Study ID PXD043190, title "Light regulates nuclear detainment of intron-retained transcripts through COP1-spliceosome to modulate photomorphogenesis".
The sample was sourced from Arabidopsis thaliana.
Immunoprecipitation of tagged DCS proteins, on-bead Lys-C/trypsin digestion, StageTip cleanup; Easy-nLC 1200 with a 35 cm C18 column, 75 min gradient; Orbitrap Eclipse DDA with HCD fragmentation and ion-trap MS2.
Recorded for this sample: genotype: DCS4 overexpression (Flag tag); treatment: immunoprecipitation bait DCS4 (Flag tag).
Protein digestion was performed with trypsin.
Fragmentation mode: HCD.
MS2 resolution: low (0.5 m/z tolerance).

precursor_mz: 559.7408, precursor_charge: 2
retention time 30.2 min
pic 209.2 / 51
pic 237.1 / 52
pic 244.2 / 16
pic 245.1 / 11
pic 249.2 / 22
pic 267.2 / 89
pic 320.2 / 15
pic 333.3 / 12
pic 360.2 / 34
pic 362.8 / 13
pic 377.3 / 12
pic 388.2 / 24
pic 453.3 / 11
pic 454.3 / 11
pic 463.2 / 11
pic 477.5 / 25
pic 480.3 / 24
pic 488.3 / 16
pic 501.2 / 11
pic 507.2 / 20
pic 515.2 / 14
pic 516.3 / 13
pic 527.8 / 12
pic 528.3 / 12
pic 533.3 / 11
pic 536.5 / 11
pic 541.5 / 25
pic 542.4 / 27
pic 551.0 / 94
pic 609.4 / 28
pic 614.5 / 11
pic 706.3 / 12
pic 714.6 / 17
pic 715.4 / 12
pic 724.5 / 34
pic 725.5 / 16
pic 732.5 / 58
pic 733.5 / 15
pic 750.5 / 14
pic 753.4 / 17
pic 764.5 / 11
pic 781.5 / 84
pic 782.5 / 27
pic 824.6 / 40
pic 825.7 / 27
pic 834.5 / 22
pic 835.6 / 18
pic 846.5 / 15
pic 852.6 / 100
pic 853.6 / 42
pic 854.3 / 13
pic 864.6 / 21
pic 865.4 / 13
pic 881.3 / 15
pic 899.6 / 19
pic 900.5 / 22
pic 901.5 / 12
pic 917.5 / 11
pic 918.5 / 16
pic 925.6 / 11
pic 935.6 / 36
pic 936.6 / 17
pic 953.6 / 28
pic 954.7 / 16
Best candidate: HVNEEDGATF (almost certain)
Modified residues: none | Formula: C47H67N13O19 | Mass error: -0.5 ppm | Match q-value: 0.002 | Specificity: one end was not made by the enzyme | Order taken from the database: H1-V2, N3-E4
Assigned peaks:
a2 209.2
b2 237.1
y2 267.2
b3-H2O 333.3
y4-H2O 377.3
b4-NH3 463.2
b4 480.3
precursor-H2O++ 551.0
b5 609.4
b6-H2O 706.3
b6 724.5
b6 isotope 725.5
b7-NH3 764.5
b7 781.5
b7 isotope 782.5
b8-H2O 834.5
b8 852.6
b8 isotope 853.6
b9-H2O 935.6
b9-H2O isotope 936.6
b9 953.6
b9 isotope 954.7